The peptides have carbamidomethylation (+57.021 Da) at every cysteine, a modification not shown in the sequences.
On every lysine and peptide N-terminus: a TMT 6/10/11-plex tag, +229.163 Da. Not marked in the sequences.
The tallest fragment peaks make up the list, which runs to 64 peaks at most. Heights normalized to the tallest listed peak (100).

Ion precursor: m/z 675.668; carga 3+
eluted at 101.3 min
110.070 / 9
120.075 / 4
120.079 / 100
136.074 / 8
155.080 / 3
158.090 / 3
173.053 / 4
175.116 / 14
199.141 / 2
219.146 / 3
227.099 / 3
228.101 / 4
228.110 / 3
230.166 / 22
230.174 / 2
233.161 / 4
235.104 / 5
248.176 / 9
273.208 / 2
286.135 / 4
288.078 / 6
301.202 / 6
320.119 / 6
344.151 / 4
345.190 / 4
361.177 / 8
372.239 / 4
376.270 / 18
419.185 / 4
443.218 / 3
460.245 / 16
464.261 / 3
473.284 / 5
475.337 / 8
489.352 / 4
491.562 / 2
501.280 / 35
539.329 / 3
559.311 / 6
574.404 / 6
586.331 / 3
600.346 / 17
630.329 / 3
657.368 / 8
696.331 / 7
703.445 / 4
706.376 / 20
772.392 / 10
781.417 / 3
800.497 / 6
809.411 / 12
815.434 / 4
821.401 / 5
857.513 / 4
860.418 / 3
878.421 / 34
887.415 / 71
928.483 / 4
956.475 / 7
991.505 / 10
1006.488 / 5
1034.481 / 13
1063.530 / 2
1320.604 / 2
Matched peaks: 175.116 -> y1, 361.177 -> y3, 460.245 -> y4, 559.311 -> y5, 706.376 -> y6, 821.401 -> y7, 878.421 -> y8, 991.505 -> y9, 301.202 -> b1, 372.239 -> b2, 501.280 -> b3, 600.346 -> b4, 657.368 -> b5, 772.392 -> b6, 887.415 -> b7, 1034.481 -> b8, 158.090 -> y1-NH3, 344.151 -> y3-NH3, 443.218 -> y4-NH3, 860.418 -> y8-H2O, 273.208 -> a1, 473.284 -> a3, 1006.488 -> a8, 173.053 -> int GD, 199.141 -> int VV, 286.135 -> int EVG, 288.078 -> int GDD, 320.119 -> int GDF, 419.185 -> int GDFV, 120.079 -> immonium F, 230.166 -> cleaved tag
Proposed sequence: AAEVGDDFLGDFVVGER [near certain]
Bond coverage: 15 of 16 | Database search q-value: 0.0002 | Order not fixed by the main ion series: G15-E16

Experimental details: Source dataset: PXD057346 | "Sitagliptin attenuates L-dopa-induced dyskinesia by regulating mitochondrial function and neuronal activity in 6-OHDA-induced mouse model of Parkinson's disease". Organism of origin: Mus musculus. The digestion used trypsin. The spectra come from Orbitrap Exploris 240, and fragmentation was by HCD.